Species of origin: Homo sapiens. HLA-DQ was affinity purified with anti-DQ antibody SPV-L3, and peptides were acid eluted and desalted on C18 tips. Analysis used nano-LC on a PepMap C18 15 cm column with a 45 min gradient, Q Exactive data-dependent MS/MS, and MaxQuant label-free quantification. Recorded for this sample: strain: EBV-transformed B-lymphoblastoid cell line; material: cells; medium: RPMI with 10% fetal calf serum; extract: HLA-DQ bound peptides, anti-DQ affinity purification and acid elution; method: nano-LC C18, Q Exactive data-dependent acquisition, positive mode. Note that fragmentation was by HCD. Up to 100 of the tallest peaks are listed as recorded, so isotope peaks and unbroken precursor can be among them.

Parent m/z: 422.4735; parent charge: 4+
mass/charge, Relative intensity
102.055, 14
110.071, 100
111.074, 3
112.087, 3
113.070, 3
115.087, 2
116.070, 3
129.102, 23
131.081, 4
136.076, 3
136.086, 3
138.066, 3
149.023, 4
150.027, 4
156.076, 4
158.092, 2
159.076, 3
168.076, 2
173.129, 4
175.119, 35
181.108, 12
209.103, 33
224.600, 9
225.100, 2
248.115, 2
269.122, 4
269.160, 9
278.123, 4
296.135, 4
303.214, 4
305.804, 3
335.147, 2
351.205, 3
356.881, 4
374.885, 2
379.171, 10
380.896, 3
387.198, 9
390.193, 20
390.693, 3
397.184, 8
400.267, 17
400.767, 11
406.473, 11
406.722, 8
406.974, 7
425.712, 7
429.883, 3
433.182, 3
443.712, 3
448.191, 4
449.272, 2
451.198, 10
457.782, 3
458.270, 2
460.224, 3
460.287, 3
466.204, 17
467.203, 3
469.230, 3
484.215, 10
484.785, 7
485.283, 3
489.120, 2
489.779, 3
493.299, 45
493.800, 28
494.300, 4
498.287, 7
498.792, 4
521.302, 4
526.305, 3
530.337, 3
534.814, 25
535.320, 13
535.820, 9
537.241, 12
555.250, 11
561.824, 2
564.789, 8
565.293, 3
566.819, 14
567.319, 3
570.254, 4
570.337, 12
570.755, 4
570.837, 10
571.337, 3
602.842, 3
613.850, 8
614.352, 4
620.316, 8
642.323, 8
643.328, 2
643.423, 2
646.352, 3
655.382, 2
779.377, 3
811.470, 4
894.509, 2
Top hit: HASTSAM[Oxidation]ADRINIKR 0.99
Formula: C68H119N25O23S
Calculated monoisotopic mass: 1685.8631 Da
Precursor mass error: +1.0 ppm
Explained intensity: 63%
Bonds covered: 12 of 14
Protein: Cathepsin Z (CTSZ, Q9UBR2)
Species: Homo sapiens
Neutral mass: 1685.865 Da
Order not fixed by the main ion series: H1-A2, N12-I13
Labelled peaks: 175.119 y1, 303.214 y2, 530.337 y4, 643.423 y5, 400.267 y6++, 457.782 y7++, 493.299 y8++, 566.819 y9++, 209.103 b2, 296.135 b3, 397.184 b4, 484.215 b5, 555.250 b6, 158.092 y1-NH3, 449.272 y7-NH3++, 484.785 y8-NH3++, 534.814 y9-CH4SO++, 278.123 b3-H2O, 379.171 b4-H2O, 466.204 b5-H2O, 537.241 b6-H2O, 269.122 b6-H2O++, 570.755 b11-NH3++, 181.108 a2, 406.473 parent-CH4SO++++, 131.081 internal AS-CO, 159.076 internal AS, 110.071 imm(H), 112.087 imm(R-NH3), 111.074 imm(H) isotope, 400.767 y6++ isotope, 406.722 parent-CH4SO++++ isotope, 406.974 parent-CH4SO++++ 2nd isotope, 467.203 b5-H2O isotope, 485.283 y8-NH3++ isotope, 493.800 y8++ isotope, 494.300 y8++ 2nd isotope, 535.320 y9-CH4SO++ isotope, 535.820 y9-CH4SO++ 2nd isotope, 567.319 y9++ isotope